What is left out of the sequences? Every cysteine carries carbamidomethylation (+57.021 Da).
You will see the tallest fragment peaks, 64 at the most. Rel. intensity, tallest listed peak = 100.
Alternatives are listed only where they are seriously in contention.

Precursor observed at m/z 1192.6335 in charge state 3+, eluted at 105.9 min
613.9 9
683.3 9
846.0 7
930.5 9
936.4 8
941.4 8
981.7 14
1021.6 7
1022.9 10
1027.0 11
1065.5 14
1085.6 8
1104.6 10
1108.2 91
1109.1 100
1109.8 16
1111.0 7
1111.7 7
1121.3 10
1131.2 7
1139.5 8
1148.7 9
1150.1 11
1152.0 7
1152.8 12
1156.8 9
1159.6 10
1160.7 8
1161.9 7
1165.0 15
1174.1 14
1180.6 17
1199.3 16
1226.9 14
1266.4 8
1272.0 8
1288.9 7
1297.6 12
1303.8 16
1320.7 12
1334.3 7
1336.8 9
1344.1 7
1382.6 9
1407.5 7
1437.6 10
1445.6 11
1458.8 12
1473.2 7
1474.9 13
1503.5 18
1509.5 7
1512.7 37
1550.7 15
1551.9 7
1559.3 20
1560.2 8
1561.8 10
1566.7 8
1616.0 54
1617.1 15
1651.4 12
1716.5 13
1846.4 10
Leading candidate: NILLVPIAFTSDHIETLYELDIEYSQVLAQK
Reliability: good, 90%
Elemental formula: C165H259N37O51; Bonds covered: 11 of 30; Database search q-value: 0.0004; Residues the ladder does not order: N1-L4, P6-I7, A8-F9, T10-E19, L20-I22, Y24-S25, Q26-V27, Q30-K31
Fragment matches: 1616.0 b28++ | 1512.7 y26++ | 1559.3 b27++ | 1503.5 y26-H2O++ | 981.7 b9+ | 1065.5 y9+ | 1320.7 b23++ | 1651.4 b29++ | 1152.8 b11-NH3+ | 1445.6 b25++ | 1561.8 y27++ | 1085.6 b19++ | 936.4 y8+ | 1407.5 y24++

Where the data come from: Digest: trypsin. The data were collected using CID fragmentation. Low-resolution MS/MS; allow 0.5 m/z on fragment masses.